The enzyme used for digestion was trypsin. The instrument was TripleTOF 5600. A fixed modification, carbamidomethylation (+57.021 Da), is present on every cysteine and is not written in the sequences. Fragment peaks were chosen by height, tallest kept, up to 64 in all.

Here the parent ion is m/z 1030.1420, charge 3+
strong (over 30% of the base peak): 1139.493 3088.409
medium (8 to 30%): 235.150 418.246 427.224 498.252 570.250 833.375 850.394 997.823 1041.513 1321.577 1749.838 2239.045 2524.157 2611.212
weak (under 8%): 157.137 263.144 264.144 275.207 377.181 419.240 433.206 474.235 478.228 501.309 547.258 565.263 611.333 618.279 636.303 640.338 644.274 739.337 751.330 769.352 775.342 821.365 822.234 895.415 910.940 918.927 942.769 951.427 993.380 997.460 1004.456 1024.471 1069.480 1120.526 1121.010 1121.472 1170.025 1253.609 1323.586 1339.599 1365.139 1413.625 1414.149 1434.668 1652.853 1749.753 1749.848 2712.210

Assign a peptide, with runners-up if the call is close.
1. VYNTSADVTMDAAPTVEAIPSTDAS(+79.97)PEKK | 0.98

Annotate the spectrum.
[(275.207, "y2"), (501.309, "y4"), (739.337, "y6"), (1139.493, "y10"), (570.250, "y10++"), (1749.838, "y16"), (910.940, "y17++"), (1069.480, "y20++"), (2239.045, "y21"), (2524.157, "y24"), (2611.212, "y25"), (2712.210, "y26"), (1413.625, "y27++"), (942.769, "y27+++"), (377.181, "b3"), (478.228, "b4"), (565.263, "b5"), (636.303, "b6"), (751.330, "b7"), (850.394, "b8"), (951.427, "b9"), (1339.599, "b13"), (1041.513, "y10-H3PO4"), (1121.472, "y10-H2O"), (1434.668, "y13-H2O"), (547.258, "b5-H2O"), (618.279, "b6-H2O"), (833.375, "b8-NH3"), (1321.577, "b13-H2O"), (1024.471, "p-NH3+++"), (3088.409, "p")]